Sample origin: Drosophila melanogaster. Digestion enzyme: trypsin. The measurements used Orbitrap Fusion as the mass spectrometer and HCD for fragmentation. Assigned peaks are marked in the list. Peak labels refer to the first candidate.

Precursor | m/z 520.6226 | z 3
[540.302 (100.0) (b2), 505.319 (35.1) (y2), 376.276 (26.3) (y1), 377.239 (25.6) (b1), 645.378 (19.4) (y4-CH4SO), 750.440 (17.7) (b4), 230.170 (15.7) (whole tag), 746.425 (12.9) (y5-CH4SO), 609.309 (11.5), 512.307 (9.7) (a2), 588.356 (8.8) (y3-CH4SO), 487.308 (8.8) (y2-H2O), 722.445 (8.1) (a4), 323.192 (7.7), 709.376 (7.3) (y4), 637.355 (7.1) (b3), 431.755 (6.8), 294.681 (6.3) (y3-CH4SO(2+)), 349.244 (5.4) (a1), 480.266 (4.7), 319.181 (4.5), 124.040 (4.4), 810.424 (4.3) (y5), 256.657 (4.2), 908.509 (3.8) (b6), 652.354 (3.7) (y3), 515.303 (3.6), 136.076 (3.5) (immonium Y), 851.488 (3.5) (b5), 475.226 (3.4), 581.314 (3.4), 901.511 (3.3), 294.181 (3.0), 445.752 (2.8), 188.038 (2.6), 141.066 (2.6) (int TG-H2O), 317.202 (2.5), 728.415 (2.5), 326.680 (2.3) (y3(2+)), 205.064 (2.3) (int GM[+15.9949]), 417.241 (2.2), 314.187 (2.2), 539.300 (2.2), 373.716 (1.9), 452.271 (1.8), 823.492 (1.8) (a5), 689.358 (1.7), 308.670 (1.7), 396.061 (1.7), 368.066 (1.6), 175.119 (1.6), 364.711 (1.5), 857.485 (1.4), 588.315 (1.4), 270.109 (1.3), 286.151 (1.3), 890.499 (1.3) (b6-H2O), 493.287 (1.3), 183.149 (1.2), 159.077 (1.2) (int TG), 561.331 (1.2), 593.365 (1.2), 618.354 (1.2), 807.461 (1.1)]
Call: [+229.1629]-FYPLTGM[+15.9949]EK[+229.1629] - confident, 99%
Modifications: a TMT 6/10/11-plex tag on the N-terminus, oxidation on M7 and a TMT 6/10/11-plex tag on K9; Chemical formula: C67[13C]8H116N12[15N]2O19S; Calculated mass: 1558.8471 Da; Mass error: -0.7 ppm; Matched intensity: 77%; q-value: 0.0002; Order not fixed by the main ion series: none